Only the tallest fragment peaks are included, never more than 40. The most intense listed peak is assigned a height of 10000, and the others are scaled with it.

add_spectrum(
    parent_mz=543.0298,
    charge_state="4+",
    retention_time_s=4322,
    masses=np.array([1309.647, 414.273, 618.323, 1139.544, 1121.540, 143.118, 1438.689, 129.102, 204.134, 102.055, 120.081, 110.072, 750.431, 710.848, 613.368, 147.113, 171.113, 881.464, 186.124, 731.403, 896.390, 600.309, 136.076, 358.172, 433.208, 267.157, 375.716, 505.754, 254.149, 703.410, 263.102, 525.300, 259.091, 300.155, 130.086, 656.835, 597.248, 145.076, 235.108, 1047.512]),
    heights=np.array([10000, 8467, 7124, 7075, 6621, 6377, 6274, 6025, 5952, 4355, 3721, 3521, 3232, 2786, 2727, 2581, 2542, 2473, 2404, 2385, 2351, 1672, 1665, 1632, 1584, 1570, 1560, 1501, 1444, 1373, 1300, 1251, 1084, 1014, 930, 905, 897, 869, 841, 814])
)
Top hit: GKDFLGIEGIEEMHAQPLGK (confidence 0.99)
Formula: C96H153N25O30S
Share of listed intensity explained: 90%
Backbone bonds with an ion: 12 of 19
Precursor neutral mass: 2168.090 Da
Interpreted peaks:
mz,ion
147.113,y1
204.134,y2
414.273,y4
613.368,y6
750.431,y7
375.716,y7^2+
881.464,y8
505.754,y9^2+
1139.544,y10
1309.647,y12
1438.689,y13
186.124,b2
618.323,b6
731.403,b7
129.102,y1-H2O
130.086,y1-NH3
525.300,y5-NH3
1121.540,y10-H2O
710.848,y13-H2O^2+
600.309,b6-H2O
703.410,a7
143.118,internal LG-CO
171.113,internal LG
235.108,internal DF-CO
259.091,internal EE
263.102,internal DF
300.155,internal GIE
433.208,internal DFLG
102.055,imm. E
110.072,imm. H
120.081,imm. F

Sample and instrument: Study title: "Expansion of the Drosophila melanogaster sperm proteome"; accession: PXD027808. This one is from Drosophila melanogaster. Conditions of this sample: strain: w1118; material: sperm from seminal vesicles; time: 7 days old; medium: cornmeal medium. Digest: trypsin. The experiment used Q Exactive as its mass spectrometer.